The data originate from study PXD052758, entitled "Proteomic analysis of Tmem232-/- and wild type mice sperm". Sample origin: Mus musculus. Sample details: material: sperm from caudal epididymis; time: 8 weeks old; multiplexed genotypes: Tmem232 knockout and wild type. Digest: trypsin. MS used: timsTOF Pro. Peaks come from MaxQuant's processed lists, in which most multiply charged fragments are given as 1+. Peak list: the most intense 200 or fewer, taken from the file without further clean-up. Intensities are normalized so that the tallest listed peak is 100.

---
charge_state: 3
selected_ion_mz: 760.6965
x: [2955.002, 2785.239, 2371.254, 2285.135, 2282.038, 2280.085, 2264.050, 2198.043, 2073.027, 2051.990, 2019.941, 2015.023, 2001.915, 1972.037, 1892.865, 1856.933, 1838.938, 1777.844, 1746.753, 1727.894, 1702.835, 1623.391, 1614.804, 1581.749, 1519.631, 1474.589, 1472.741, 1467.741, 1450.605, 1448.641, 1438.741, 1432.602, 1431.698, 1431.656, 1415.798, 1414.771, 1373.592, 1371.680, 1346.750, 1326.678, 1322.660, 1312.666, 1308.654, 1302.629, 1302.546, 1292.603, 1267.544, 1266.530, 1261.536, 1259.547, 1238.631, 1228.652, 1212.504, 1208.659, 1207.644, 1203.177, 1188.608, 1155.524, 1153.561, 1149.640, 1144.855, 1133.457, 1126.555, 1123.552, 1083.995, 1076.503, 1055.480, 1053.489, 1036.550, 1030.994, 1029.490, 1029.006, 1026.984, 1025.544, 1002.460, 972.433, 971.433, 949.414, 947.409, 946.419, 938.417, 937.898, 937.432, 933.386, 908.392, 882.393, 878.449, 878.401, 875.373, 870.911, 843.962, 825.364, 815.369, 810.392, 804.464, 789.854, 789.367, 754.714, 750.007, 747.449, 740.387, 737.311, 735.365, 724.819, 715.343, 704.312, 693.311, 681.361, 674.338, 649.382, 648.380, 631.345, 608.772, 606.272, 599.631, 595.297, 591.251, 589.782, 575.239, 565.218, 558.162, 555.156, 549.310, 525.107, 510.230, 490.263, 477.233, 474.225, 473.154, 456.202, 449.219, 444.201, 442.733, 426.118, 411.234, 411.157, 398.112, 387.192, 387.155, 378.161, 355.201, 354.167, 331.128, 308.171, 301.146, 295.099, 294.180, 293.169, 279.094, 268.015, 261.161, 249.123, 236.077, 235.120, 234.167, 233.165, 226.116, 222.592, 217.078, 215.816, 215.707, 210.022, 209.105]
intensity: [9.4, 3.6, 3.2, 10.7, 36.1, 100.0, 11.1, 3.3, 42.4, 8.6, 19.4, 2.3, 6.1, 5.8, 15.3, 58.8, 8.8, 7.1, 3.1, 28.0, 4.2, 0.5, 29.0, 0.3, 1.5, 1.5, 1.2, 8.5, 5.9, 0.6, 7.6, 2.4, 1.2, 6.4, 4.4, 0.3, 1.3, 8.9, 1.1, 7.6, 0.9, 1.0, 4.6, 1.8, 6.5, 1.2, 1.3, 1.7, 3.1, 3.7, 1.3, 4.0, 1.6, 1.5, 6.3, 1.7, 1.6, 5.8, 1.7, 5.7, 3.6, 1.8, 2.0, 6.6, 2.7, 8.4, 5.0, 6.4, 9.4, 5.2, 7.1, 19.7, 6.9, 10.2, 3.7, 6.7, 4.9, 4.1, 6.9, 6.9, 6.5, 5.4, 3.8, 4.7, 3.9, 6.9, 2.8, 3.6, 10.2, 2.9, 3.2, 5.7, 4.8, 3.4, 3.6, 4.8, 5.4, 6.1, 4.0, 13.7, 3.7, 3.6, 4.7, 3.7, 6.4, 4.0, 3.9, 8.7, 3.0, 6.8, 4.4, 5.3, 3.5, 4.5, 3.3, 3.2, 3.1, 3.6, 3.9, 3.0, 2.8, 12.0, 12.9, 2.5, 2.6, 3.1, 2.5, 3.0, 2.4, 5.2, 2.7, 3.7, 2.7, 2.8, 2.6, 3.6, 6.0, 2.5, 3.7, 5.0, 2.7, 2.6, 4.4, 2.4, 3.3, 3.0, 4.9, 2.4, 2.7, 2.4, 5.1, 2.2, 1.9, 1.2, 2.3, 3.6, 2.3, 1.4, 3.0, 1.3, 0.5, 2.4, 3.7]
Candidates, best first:
* KFIQDSIFGLC(+57.02)PHMTEDNK (confidence 90%)
Modified residues: carbamidomethylation on C11
Formula: C100H154N26O31S2
Error: -1.7 ppm
Matched intensity: 20%
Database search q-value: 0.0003
Source protein: Protein disulfide-isomerase A3 (Pdia3, P27773)
Position in protein: 234-252
Protein's organism: Mus musculus
Precursor neutral mass: 2279.068 Da
Labelled peaks: 2280.085 is p; 2019.941 is b17; 1036.550 is b9; 1076.503 is y18++; 882.393 is y15++; 946.419 is y16++; 2001.915 is b17-H2O; 1149.640 is b10; 937.898 is y16-NH3++; 261.161 is y2; 971.433 is y8; 606.272 is y5; 937.432 is y16-H2O++; 724.819 is y12++; 737.311 is y6; 1746.753 is y15-NH3; 490.263 is b8++; 1448.641 is y12